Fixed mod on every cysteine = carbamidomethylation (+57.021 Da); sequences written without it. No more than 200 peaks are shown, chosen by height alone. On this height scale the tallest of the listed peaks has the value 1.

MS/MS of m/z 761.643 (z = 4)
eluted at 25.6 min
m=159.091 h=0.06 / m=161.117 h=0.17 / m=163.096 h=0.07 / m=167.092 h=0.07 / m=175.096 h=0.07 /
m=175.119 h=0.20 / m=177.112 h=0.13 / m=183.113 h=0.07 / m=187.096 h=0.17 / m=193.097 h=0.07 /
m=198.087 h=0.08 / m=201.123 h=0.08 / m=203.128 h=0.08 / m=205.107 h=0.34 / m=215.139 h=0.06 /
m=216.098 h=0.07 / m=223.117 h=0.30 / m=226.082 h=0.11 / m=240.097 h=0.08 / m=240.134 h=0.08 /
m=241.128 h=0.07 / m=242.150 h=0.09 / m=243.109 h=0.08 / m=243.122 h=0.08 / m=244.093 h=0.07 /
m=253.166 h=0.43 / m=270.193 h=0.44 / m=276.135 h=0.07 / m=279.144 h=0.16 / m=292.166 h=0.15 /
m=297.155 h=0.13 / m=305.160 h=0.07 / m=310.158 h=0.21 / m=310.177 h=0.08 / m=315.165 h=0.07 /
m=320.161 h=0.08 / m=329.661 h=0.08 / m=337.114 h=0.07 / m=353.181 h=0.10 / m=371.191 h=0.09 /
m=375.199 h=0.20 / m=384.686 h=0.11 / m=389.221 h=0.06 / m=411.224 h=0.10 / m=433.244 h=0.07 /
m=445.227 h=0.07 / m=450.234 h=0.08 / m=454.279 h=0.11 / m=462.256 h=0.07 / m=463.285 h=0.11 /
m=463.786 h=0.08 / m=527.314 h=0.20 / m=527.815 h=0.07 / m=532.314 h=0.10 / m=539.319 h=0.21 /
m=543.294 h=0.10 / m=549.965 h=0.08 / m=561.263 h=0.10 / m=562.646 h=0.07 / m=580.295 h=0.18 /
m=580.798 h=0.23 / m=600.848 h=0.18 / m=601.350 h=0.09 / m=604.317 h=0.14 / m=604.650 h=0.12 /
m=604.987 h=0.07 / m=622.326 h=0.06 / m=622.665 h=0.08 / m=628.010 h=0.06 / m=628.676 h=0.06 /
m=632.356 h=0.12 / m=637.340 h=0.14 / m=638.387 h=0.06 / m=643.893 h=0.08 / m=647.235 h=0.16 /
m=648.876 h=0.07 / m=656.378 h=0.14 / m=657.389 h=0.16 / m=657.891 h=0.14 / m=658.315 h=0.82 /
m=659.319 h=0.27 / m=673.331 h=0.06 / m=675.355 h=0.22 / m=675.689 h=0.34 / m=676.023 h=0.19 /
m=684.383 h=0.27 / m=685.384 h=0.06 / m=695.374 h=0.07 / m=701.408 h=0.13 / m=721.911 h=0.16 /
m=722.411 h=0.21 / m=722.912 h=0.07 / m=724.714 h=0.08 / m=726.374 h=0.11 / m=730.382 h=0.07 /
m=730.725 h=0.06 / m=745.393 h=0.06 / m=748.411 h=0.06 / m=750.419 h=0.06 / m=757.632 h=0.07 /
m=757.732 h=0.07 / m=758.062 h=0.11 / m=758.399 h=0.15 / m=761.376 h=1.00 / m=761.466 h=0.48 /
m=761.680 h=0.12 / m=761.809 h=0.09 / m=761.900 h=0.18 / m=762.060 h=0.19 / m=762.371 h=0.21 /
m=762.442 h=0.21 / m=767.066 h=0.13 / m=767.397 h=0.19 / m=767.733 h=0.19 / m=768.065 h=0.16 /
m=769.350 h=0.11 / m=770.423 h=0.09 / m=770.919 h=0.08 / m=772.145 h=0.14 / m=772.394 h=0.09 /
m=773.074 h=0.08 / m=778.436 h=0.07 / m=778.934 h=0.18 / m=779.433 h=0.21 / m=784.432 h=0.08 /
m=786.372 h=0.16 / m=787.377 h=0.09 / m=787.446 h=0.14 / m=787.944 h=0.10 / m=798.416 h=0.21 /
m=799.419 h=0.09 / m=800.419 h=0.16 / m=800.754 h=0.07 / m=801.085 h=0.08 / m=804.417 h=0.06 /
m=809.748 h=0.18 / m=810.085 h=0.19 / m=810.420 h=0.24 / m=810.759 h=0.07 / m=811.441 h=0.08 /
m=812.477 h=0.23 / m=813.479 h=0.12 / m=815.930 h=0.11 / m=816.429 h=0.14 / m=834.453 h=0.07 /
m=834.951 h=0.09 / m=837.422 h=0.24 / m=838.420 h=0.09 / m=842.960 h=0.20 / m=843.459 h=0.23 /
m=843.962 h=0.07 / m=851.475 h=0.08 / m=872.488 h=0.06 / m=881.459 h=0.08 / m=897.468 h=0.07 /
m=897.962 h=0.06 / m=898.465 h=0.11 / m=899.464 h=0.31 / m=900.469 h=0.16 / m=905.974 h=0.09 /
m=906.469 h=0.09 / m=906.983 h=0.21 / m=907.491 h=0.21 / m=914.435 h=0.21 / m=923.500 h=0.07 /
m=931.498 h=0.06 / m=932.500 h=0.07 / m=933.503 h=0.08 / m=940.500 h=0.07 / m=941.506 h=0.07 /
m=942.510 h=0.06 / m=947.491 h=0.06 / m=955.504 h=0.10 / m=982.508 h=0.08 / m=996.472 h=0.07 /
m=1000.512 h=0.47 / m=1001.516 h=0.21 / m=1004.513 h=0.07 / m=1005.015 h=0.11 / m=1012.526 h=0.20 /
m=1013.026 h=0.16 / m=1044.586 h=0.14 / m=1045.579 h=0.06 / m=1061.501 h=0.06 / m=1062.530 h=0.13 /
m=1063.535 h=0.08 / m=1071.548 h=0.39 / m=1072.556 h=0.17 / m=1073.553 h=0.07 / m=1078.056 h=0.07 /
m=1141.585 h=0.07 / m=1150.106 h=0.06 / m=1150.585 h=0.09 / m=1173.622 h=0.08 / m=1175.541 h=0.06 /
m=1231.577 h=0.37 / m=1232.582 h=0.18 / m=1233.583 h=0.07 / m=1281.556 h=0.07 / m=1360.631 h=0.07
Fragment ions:
m/z 310.18: y2+ +YK
m/z 411.22: y3+ +T
m/z 539.32: y4+ +K
m/z 638.39: y5+ +V
m/z 798.42: y6+ +C
m/z 899.46: y7+ +T
m/z 450.23: y7++
m/z 1000.51: y8+ +T
m/z 1071.55: y9+ +A
m/z 1231.58: y10+ +C
m/z 270.19: b2+ +IR
m/z 684.38: b6+
m/z 812.48: b7+ +K
m/z 463.29: b8++ +I
m/z 527.31: b9++ +Q
m/z 600.85: b10++ +F
m/z 657.39: b11++ +L
m/z 721.91: b12++ +E
m/z 778.93: b13++ +N
m/z 842.96: b14++ +Q
m/z 906.98: b15++ +Q
m/z 292.17: y2-H2O+
m/z 881.46: y7-H2O+
m/z 982.51: y8-H2O+
m/z 253.17: b2-NH3+
m/z 175.12: b3-H2O++
m/z 454.28: b8-H2O++
m/z 648.88: b11-NH3++
m/z 770.42: b13-NH3++
m/z 834.45: b14-NH3++
m/z 389.22: PYK internal
m/z 543.29: PGPYK internal
m/z 656.38: PGPYKI internal
m/z 463.79: b8++ M+1
m/z 527.82: b9++ M+1
m/z 601.35: b10++ M+1
m/z 657.89: b11++ M+1
m/z 685.38: b6+ M+1
m/z 722.41: b12++ M+1
m/z 722.91: b12++ M+2
m/z 770.92: b13-NH3++ M+1
m/z 779.43: b13++ M+1
m/z 799.42: y6+ M+1
m/z 813.48: b7+ M+1
m/z 834.95: b14-NH3++ M+1
m/z 843.46: b14++ M+1
m/z 843.96: b14++ M+2
m/z 900.47: y7+ M+1
m/z 907.49: b15++ M+1
m/z 1001.52: y8+ M+1
m/z 1072.56: y9+ M+1
m/z 1073.55: y9+ M+2
m/z 1232.58: y10+ M+1
m/z 1233.58: y10+ M+2
Putative peptide: IRPGPYKIQFLENQQCATTCVKTYK
Confidence: 99%
Runners-up: nothing close
Elemental formula: C135H215N37O39S2
Cleavages seen: 19 of 24
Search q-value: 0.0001
Source protein: Transmembrane 9 superfamily member (TM9SF2, Q9VIK1)
Protein positions: 94-118
Organism: Drosophila melanogaster
Residues the ladder does not order: I1-R2, P3-Y6, Y24-K25

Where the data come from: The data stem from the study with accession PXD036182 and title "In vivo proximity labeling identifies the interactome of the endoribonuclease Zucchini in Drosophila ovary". Taxonomy: Drosophila melanogaster. enzyme=trypsin. MS/MS on Orbitrap Eclipse, fragmentation by HCD.